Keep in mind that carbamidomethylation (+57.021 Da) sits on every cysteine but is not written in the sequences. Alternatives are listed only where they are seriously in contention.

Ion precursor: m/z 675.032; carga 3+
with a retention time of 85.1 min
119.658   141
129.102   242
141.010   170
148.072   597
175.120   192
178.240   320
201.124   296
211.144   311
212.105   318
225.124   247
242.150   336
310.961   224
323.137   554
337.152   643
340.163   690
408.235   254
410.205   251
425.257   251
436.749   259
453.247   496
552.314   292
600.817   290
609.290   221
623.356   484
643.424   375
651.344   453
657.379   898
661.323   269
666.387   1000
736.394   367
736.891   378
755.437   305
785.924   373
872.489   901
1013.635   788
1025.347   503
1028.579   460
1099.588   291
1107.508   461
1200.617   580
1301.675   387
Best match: (+26.02)-QGQIVAVTGDGVNDSPALKK - highly likely, 90%
PTMs: an acetaldehyde adduct on the N-terminus; Theoretical neutral mass: 2022.0746 Da; Intensity explained: 51%; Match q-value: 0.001; Protein: Sodium/potassium-transporting ATPase subunit alpha (eat-6, P90735); Protein's organism: Caenorhabditis elegans; Precursor neutral mass: 2022.074 Da
Peak labels: y1-H2O (129.102), int VT (201.124), b2 (212.105), int QI (242.150), b3-NH3 (323.137), b3 (340.163), y8^2+ (436.749), b4 (453.247), b5 (552.314), y12^2+ (600.817), b6 (623.356), y6 (643.424), y13^2+ (651.344), y15^2+ (736.394), y15^2+ isotope (736.891), y16^2+ (785.924), y8 (872.489), y10 (1028.579), y12 (1200.617), y13 (1301.675)

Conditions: The sample is from Caenorhabditis elegans. Protease: trypsin. Instrument = Orbitrap Fusion Lumos; fragmentation = HCD.